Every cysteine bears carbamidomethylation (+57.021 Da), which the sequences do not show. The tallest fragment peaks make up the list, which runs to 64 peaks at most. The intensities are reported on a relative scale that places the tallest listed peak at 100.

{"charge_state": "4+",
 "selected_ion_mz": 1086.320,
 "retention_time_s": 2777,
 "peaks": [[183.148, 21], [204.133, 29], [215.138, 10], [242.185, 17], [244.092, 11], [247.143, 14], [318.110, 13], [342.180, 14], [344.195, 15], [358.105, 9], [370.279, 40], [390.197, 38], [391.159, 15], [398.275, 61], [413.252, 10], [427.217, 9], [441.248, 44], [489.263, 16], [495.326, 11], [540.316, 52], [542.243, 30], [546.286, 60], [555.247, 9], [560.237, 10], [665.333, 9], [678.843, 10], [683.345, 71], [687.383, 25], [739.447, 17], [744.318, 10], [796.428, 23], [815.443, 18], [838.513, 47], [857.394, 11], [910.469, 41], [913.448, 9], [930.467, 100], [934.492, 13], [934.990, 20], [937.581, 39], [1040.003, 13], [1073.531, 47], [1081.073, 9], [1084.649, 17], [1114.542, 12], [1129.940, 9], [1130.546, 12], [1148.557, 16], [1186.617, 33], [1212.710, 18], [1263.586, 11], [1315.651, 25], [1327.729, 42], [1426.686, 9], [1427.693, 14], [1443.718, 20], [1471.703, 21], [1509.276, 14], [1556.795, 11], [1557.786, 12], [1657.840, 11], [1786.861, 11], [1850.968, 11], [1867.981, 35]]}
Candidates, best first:
* KLGVPPFVVFQDPSLEDMALKYPITLQELYNIHGVGEGK	0.99
Elemental formula: C202H313N47O57S
Intensity explained: 76%
Bonds covered: 24 of 38
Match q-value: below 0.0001
Observed mass: 4341.251 Da
Order not fixed by the main ion series: K1-L2, G3-V4, P6-F7, P13-D17, M18-Y22, P23-I24, G36-E37, G38-K39
Peak labels: 204.133 = y2; 390.197 = y4; 489.263 = y5; 546.286 = y6; 683.345 = y7; 342.180 = y7 2+; 796.428 = y8; 910.469 = y9; 1073.531 = y10; 1186.617 = y11; 1315.651 = y12; 1443.718 = y13; 1556.795 = y14; 1657.840 = y15; 1867.981 = y17; 934.492 = y17 2+; 242.185 = b2; 398.275 = b4; 495.326 = b5; 739.447 = b7; 838.513 = b8; 937.581 = b9; 1084.649 = b10; 1212.710 = b11; 1327.729 = b12; 934.990 = b17 2+; 665.333 = y7-H2O; 1426.686 = y13-NH3; 1850.968 = b17-H2O; 370.279 = a4; 215.138 = int(IT); 244.092 = int(QD); 247.143 = int(FV); 318.110 = int(DMA); 344.195 = int(PFV); 391.159 = int(FQD); 427.217 = int(PSLE); 441.248 = int(VPPF); 540.316 = int(PPFVV); 542.243 = int(PSLED); 687.383 = int(PPFVVF); 1427.693 = y13-NH3 isotope; 1557.786 = y14 isotope

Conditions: Taxonomy: Flavobacterium johnsoniae UW101. Recorded for this sample: strain: UW101; material: soluble fraction; extract: SDS-PAGE gel bands, trypsin digest. The protein sample was treated with trypsin for digestion. Instrument for these spectra: Orbitrap Fusion Lumos.